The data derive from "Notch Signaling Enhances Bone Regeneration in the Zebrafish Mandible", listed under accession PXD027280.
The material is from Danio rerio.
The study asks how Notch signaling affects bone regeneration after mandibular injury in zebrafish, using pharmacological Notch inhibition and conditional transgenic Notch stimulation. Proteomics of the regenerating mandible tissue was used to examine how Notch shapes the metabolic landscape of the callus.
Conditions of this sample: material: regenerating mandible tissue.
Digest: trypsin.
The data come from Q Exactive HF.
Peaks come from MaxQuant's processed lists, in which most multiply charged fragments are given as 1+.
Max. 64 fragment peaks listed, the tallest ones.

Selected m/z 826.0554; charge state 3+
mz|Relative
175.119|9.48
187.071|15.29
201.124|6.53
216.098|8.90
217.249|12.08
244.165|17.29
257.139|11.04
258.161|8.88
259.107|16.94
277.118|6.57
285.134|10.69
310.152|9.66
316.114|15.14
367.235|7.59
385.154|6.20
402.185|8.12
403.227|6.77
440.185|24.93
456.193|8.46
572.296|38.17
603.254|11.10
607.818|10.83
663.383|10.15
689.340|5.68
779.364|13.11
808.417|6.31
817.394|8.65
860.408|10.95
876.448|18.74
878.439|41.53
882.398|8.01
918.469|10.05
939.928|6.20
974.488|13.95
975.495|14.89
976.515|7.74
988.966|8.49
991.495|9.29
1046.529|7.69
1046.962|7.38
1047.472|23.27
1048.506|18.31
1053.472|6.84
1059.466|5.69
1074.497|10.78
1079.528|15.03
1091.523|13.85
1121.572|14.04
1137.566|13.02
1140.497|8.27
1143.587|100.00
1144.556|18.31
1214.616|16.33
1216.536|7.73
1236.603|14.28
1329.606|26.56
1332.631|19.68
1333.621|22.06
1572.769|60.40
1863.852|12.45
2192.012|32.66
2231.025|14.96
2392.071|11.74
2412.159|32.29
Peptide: no confident match